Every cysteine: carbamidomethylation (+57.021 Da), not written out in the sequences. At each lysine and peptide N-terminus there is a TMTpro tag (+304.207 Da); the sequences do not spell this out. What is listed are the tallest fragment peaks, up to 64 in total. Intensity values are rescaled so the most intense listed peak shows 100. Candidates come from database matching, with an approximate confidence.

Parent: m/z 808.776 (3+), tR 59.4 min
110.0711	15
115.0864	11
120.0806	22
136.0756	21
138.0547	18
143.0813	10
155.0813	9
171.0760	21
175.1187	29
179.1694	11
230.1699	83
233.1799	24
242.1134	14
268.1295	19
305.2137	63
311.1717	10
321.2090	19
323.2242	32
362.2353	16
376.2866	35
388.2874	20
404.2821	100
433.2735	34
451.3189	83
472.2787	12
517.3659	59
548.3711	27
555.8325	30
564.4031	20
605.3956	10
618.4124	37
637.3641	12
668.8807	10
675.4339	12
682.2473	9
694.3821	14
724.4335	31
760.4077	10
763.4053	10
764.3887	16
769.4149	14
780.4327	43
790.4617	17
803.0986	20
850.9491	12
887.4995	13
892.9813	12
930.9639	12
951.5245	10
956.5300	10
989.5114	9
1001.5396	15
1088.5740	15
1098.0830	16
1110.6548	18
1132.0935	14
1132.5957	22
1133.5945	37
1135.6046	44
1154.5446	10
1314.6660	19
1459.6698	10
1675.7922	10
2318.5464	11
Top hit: VCKNPESNYCLK (high)
Mods: only the fixed ones; Calculated monoisotopic mass: 2423.3123 Da; Intensity explained: 37%; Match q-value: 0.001; Source protein: All-trans-retinol dehydrogenase [NAD(+)] ADH1B (ADH1B, P00325)
Explained peaks:
* 136.0756 = immonium Y
* 305.2137 = whole tag
* 376.2866 = a1
* 404.2821 = b1
* 451.3189 = y1
* 555.8325 = b4²⁺
* 564.4031 = y2
* 668.8807 = b6²⁺
* 724.4335 = y3
* 760.4077 = b8-H2O²⁺
* 769.4149 = b8²⁺
* 803.0986 = parent-NH3³⁺
* 850.9491 = b9²⁺
* 887.4995 = y4
* 930.9639 = b10²⁺
* 1001.5396 = y5
* 1088.5740 = y6
* 1110.6548 = b4
* 1314.6660 = y8

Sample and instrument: Derived from Homo sapiens. The peptides come from proteins digested with trypsin. Fragment spectra were generated by HCD and measured on Orbitrap Exploris 480.